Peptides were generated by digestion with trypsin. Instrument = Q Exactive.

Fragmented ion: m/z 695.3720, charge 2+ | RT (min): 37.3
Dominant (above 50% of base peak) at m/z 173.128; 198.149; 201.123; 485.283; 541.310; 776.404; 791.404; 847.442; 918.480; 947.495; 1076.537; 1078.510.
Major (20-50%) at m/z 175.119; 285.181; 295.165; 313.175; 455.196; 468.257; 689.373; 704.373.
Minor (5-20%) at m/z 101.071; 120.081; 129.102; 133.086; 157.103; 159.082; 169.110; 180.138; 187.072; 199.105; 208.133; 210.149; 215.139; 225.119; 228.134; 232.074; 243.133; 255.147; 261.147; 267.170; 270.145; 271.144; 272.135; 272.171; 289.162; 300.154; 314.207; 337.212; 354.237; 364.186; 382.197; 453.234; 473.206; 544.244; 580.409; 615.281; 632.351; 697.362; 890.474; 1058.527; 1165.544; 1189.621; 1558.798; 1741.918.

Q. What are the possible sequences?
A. SLIEGVSYPATPR [confident, 99%]

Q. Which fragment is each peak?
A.
  173.128 a2
  175.119 y1
  201.123 b2
  255.147 y2-NH3
  270.145 internal PAT
  272.171 y2
  300.154 internal IEG
  314.207 b3
  541.310 y5
  704.373 y6
  791.404 y7
  890.474 y8
  947.495 y9
  1058.527 y10-H2O
  1076.537 y10
  1189.621 y11

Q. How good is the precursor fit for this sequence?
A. The calculated m/z equals 695.3723; accordingly, the error equals -0.4 ppm.

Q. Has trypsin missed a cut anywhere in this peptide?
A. Zero.